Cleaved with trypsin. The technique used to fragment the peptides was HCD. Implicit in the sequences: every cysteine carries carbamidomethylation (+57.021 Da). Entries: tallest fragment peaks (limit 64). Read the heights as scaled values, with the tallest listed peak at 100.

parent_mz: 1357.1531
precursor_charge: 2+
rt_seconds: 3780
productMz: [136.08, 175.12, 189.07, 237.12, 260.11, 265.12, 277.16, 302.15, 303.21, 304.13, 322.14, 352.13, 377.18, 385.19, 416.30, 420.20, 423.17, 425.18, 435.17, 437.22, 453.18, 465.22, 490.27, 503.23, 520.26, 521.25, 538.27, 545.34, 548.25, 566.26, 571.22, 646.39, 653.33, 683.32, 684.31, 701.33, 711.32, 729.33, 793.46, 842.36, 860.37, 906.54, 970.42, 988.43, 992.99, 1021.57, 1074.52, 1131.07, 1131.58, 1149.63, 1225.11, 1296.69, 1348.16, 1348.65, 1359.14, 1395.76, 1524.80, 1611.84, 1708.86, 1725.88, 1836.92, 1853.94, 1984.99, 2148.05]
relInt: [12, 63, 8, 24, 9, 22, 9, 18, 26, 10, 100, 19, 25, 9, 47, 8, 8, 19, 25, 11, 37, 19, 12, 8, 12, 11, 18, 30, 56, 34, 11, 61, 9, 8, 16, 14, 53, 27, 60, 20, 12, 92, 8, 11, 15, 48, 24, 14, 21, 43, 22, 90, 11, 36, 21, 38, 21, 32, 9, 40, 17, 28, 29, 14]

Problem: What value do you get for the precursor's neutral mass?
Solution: 2712.292 Da, found by subtracting 1.00728 from the m/z and multiplying the difference by 2.

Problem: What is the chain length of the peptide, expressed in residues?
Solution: Residues: 22.

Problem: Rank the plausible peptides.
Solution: TYGMLYMQNSEVFQDLFTELKR [secure, 99%]

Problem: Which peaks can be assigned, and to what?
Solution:
322.14  b3
906.54  y7
1296.69  y10
175.12  y1
646.39  y5
793.46  y6
548.25  b5-H2O
711.32  b6-H2O
1021.57  y8
416.30  y3
1149.63  y9
1725.88  y14
1395.76  y11
453.18  b4
1348.65  parent-NH3^2
566.26  b5
1611.84  y13
545.34  y4
1984.99  y16
1853.94  y15
729.33  b6
303.21  y2
435.17  b4-H2O
237.12  a2
1074.52  y17^2
1225.11  y20^2
265.12  b2
1524.80  y12
1131.58  y18^2+i
842.36  b7-H2O
465.22  int(YGML)
352.13  int(YGM)
425.18  a4
302.15  int(GML)
538.27  a5
1836.92  y15-NH3
992.99  y16^2
2148.05  y17
1131.07  y18^2
701.33  a6
860.37  b7
136.08  Y immonium
1348.16  parent-H2O^2
988.43  b8
304.13  b3-H2O
277.16  int(LY)
1708.86  y14-NH3
260.11  int(MQ)
970.42  b8-H2O
189.07  int(GM)
423.17  int(YMQ)

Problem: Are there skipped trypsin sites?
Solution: 1 found, after K21.

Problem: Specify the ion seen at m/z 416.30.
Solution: m/z 416.30 corresponds to y3, i.e. the last 3 residues (LKR), charge 1+.

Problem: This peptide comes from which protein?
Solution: Glypican-6 (GPC6, Q9Y625), residues 127 to 148.